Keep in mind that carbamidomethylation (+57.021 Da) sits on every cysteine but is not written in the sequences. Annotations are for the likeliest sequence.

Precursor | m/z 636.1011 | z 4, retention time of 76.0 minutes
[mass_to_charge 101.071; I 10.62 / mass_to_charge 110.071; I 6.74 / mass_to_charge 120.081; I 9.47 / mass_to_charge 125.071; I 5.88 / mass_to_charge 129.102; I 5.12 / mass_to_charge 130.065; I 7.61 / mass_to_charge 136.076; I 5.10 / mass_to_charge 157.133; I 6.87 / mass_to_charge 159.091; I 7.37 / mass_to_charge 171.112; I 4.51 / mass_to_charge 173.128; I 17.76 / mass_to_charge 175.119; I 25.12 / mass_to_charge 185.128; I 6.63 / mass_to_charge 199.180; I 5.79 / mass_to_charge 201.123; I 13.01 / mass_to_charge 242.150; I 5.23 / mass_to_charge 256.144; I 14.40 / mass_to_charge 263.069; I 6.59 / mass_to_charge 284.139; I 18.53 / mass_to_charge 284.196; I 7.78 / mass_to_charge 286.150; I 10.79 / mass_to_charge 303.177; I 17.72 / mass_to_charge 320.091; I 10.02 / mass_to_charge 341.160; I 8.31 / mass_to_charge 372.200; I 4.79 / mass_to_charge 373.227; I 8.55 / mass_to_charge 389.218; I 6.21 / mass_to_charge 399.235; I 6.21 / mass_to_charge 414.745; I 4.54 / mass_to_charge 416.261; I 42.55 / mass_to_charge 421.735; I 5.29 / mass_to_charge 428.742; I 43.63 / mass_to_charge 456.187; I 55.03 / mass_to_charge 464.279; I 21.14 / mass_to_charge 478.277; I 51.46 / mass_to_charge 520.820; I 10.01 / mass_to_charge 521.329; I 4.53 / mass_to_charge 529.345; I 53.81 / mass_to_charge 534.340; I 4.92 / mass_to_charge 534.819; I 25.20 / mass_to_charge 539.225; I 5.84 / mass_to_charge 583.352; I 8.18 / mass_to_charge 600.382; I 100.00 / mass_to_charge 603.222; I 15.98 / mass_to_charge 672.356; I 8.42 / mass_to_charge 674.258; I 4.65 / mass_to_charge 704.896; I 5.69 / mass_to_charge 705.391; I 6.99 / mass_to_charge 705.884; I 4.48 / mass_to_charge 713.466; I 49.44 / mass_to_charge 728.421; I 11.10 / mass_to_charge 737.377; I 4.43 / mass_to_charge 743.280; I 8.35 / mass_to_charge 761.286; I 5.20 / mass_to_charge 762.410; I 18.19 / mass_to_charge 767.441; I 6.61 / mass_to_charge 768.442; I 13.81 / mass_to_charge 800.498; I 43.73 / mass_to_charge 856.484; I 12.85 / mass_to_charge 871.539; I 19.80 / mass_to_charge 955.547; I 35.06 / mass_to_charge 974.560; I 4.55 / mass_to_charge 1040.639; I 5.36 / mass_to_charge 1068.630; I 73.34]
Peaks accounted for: y1 +R (175.119); y2 +Q (303.177); y3 +L (416.261); y4 +L (529.345); y5 +A (600.382); y6 +L (713.466); y7 +S (800.498); y8 +A (871.539); y13^2 (737.377); b2 +IG (171.112); b3 +L (284.196); b5 +IH (534.340); b7 +GH (728.421); b8 +Q (856.484); b8^2 (428.742); b9 +V (955.547); b9^2 (478.277); b10 +I (1068.630); b10^2 (534.819); b13^2 +PWG (704.896); b14^2 +D (762.410); y2-17 (286.150); y3-17 (399.235); a10 (1040.639); internal-LA-28 (157.133); internal-SL-28 (173.128); internal-LA (185.128); internal-SL (201.123); internal-LQ (242.150); internal-PW-28 (256.144); internal-DM[+15.9949] (263.069); internal-PW (284.139); internal-GDM[+15.9949] (320.091); internal-PWG (341.160); internal-PWGD (456.187); internal-PWGDM[+15.9949] (603.222); internal-PWGDM[+15.9949]A (674.258); Q immonium (101.071); H immonium (110.071); W immonium (159.091)
Proposed sequence: IGLIHGHQVIPWGDM[+15.9949]ASLALLQR
Assignment confidence: secure, 99%
Modifications: oxidation on M15; Theoretical neutral mass: 2540.3686 Da; Error: +2.6 ppm; Explained intensity: 83%; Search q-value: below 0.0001; Protein: Vacuolar protein sorting-associated protein 29 (VPS29, Q9UBQ0); Protein's organism: Homo sapiens; Neutral mass: 2540.375 Da; Order not fixed by the main ion series: I1-G2, I4-H5, G6-H7, P11-G13

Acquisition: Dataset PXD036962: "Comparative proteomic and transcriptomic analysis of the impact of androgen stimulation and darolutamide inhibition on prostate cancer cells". organism=Homo sapiens. Cleaved with trypsin. The spectra come from Q Exactive Plus, and fragmentation was by HCD.